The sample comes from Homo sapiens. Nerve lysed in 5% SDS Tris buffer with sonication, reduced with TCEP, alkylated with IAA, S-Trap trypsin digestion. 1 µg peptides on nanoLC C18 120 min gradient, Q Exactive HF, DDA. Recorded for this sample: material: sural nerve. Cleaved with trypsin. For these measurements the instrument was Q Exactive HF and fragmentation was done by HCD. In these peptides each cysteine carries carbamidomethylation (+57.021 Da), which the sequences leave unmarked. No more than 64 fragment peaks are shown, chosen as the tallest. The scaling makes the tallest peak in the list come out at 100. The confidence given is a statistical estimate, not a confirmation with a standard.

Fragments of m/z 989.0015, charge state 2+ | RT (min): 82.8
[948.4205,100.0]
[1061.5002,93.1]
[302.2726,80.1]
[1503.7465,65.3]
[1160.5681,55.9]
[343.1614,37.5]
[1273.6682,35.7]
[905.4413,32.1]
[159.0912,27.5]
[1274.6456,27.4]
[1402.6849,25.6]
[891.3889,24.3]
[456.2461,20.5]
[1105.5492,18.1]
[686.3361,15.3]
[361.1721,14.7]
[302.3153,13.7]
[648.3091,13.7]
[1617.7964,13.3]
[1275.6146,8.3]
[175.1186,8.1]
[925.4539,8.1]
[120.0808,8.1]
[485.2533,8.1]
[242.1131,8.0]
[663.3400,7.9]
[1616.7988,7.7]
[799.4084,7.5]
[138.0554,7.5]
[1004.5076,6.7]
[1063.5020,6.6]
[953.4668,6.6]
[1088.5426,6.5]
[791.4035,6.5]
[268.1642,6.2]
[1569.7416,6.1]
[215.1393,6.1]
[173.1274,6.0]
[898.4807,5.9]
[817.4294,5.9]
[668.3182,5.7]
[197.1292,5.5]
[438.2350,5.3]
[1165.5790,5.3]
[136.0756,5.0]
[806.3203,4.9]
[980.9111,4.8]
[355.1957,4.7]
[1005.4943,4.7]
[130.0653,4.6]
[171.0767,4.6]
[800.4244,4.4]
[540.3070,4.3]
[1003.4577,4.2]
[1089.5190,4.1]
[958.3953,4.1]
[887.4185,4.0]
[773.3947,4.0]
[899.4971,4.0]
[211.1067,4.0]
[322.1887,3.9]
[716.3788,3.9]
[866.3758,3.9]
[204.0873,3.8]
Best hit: TSATITELVIGNEYYFR
Estimated probability: 0.99
Modifications: none
Molecular formula: C90H137N21O29
Monoisotopic mass: 1975.9891 Da
Explained intensity: 60%
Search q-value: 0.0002
Source protein: Myosin-binding protein C, slow-type (MYBPC1, Q00872)
Taxon: Homo sapiens
Neutral mass: 1975.988 Da
Stretches of unproven order: T1-T4, N12-E13
Ion assignments: {"imm(F)": 120.0808, "imm(Y)": 136.0756, "b2-18": 171.0767, "y1": 175.1186, "int(TI-18)": 197.1292, "int(TI)": 215.1393, "b3-18": 242.1131, "y2": 322.1887, "b4-18": 343.1614, "b4": 361.1721, "b5-18": 456.2461, "y3": 485.2533, "y4": 648.3091, "b7-18": 686.3361, "b8-18": 799.4084, "b8": 817.4294, "y6": 891.3889, "b9-18": 898.4807, "y7": 948.4205, "y8": 1061.5002, "y9": 1160.5681, "y10": 1273.6682, "y11": 1402.6849, "y12": 1503.7465}